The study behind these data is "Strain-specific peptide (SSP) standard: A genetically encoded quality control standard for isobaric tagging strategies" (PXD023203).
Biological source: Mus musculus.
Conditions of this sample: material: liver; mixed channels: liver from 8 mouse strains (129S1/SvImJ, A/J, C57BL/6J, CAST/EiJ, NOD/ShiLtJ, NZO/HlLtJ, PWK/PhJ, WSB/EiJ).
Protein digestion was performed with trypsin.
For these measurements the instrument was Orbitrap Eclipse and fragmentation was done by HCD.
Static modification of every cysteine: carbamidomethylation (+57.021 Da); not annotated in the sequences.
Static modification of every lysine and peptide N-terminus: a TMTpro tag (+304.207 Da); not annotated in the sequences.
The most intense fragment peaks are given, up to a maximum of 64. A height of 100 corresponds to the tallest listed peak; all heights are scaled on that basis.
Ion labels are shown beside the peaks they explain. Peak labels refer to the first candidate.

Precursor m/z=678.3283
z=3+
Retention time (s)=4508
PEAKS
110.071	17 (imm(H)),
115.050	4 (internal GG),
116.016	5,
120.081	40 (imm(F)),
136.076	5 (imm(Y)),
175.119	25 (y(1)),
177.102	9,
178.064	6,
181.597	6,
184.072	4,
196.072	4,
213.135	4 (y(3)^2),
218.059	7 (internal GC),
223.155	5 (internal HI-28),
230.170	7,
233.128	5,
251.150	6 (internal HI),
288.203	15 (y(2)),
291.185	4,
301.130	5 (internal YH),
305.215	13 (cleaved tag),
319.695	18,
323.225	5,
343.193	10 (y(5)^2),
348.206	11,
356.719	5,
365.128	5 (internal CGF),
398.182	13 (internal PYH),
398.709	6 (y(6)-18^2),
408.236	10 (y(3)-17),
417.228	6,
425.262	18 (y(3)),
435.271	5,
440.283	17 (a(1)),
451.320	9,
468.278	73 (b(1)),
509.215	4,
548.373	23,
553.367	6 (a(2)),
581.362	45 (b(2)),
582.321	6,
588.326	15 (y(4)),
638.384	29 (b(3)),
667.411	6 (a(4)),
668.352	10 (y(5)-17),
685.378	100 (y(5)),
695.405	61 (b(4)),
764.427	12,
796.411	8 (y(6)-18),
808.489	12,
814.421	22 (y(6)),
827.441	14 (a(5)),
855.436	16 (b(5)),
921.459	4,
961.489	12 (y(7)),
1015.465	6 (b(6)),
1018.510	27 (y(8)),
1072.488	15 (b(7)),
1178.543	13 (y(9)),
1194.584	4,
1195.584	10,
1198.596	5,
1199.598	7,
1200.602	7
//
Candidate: YIGGCCGFEPYHIR, confident
Mods: only the fixed ones
Intensity explained: 77%
Bonds covered: 13 of 13
Precursor neutral mass: 2031.963 Da
Stretches of unproven order: none